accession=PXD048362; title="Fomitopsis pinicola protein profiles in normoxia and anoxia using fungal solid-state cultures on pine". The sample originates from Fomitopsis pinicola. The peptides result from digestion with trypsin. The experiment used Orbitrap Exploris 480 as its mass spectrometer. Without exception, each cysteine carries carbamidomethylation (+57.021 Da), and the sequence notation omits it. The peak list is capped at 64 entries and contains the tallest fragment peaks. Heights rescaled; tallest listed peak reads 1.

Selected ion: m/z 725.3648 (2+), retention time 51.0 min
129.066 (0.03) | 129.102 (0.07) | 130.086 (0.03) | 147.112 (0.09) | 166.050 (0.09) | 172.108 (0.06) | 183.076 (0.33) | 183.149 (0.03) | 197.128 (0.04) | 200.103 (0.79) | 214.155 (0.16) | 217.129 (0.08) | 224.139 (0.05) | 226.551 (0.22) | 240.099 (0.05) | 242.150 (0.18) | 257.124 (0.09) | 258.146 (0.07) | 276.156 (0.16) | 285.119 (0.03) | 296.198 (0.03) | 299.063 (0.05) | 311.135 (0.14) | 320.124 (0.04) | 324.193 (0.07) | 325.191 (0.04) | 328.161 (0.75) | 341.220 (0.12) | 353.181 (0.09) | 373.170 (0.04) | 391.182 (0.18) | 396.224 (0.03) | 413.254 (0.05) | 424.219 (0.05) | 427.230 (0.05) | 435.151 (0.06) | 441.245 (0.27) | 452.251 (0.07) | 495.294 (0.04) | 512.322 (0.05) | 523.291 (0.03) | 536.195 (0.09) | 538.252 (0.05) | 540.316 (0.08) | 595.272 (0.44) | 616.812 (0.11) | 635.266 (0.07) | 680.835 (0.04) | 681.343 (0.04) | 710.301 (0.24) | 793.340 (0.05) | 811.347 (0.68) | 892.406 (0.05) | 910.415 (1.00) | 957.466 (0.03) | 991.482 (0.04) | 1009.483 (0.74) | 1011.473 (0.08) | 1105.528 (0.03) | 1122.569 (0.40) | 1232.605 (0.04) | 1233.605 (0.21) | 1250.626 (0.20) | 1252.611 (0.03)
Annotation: 147.112 y_1 +K, 276.156 y_2 +E, 391.182 y_3 +D, 538.252 y_4 +F, 595.272 y_5 +G, 710.301 y_6 +D, 811.347 y_7 +T, 910.415 y_8 +V, 1009.483 y_9 +V, 1122.569 y_10 +L, 1250.626 y_11 +Q, 200.103 b_2 +AQ, 328.161 b_3 +Q, 441.245 b_4 +L, 540.316 b_5 +V, 129.102 y_1-H2O, 130.086 y_1-NH3, 258.146 y_2-H2O, 373.170 y_3-H2O, 793.340 y_7-H2O, 892.406 y_8-H2O, 1232.605 y_11-H2O, 1233.605 y_11-NH3, 616.812 y_11-H2O 2+, 680.835 y_12-H2O 2+, 183.076 b_2-NH3, 311.135 b_3-NH3, 424.219 b_4-NH3, 523.291 b_5-NH3, 172.108 a_2, 413.254 a_4, 512.322 a_5, 214.155 internal-QL-CO, 242.150 internal-QL, 257.124 internal-QQ, 320.124 internal-DGF, 341.220 internal-QLV, 435.151 internal-DGFD, 681.343 y_12-H2O 2+ 13C
Proposed sequence: AQQLVVTDGFDEK
Match confidence: very strong
Modified residues: none; Molecular formula: C63H100N16O23; Matched intensity: 85%; Source protein: Aldehyde dehydrogenase domain-containing protein (FOMPIDRAFT_1168103, S8DXK2); Protein positions: 328-340; Measured neutral mass: 1448.715 Da